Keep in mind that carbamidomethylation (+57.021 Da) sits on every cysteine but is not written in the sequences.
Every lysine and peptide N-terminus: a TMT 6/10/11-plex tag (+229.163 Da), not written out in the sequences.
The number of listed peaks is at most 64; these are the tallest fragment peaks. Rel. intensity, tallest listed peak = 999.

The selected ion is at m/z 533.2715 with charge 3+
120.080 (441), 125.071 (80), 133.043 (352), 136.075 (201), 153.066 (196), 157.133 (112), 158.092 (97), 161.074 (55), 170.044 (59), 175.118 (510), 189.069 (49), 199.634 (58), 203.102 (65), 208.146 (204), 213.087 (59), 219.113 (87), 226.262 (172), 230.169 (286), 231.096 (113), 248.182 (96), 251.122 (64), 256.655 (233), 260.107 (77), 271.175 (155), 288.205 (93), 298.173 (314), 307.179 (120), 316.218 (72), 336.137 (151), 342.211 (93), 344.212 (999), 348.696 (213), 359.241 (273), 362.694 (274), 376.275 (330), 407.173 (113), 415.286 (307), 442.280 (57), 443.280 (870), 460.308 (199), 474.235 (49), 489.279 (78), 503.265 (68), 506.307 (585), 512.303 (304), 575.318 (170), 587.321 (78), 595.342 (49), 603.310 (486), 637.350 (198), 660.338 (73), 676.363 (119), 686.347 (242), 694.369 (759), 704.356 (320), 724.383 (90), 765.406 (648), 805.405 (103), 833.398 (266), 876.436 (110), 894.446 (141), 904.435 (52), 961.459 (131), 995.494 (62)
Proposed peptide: NVCTEAGMFAIR
Certainty: 99%
Close rivals: none
Theoretical neutral mass: 1596.7955 Da
Mass error: -1.8 ppm
Explained intensity: 73%
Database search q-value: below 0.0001
Protein: 26S proteasome regulatory subunit 10B (PSMC6, P62333)
Protein positions: 345-356
Neutral mass: 1596.793 Da
Stretches of unproven order: none
Peak identities: {"y1": 175.118, "y2": 288.205, "y3": 359.241, "y4": 506.307, "y5": 637.350, "y6": 694.369, "y7": 765.406, "y8": 894.446, "y9": 995.494, "b1": 344.212, "b2": 443.280, "b3": 603.310, "b4": 704.356, "b5": 833.398, "b6": 904.435, "b7": 961.459, "y1-NH3": 158.092, "y2-NH3": 271.175, "y3-NH3": 342.211, "y4-NH3": 489.279, "y8-H2O": 876.436, "b4-H2O": 686.347, "a1": 316.218, "a2": 415.286, "a3": 575.318, "a4": 676.363, "a5": 805.405, "int(GM-CO)": 161.074, "int(GM)": 189.069, "int(TE-CO)": 203.102, "int(TE-H2O)": 213.087, "int(FA)": 219.113, "int(TE)": 231.096, "int(VC)": 260.107, "int(GMF)": 336.137, "int(AGMF)": 407.173, "Imm-F": 120.080, "Imm-C(cam)": 133.043, "intact tag": 230.169}

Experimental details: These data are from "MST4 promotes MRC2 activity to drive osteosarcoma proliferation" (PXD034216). Species: Homo sapiens. The sample: strain: SaOS-2; material: osteosarcoma cells; tmt mix: MST4 overexpression and empty vector control, three replicates each. enzyme=trypsin. Spectra from Orbitrap Fusion, fragmentation method HCD.